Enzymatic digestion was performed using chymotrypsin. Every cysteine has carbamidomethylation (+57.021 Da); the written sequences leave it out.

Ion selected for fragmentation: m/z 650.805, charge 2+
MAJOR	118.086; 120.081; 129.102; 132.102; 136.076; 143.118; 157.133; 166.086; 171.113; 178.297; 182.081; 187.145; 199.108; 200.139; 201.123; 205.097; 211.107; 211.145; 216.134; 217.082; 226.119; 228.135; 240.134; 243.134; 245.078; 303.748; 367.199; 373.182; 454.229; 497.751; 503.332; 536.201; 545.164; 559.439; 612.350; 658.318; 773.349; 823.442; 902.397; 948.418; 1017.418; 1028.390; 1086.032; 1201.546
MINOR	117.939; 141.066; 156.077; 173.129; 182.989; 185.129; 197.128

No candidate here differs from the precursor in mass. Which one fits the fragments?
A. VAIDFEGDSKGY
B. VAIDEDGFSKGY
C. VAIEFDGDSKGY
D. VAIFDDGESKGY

B

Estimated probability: 0.99
Marked peaks: 120.081 -> Imm-F | 136.076 -> Imm-Y | 143.118 -> a2 | 171.113 -> b2 | 182.081 -> y1 | 367.199 -> y3 | 454.229 -> y4 | 658.318 -> y6 | 773.349 -> y7 | 902.397 -> y8 | 1017.418 -> y9 | 1201.546 -> y11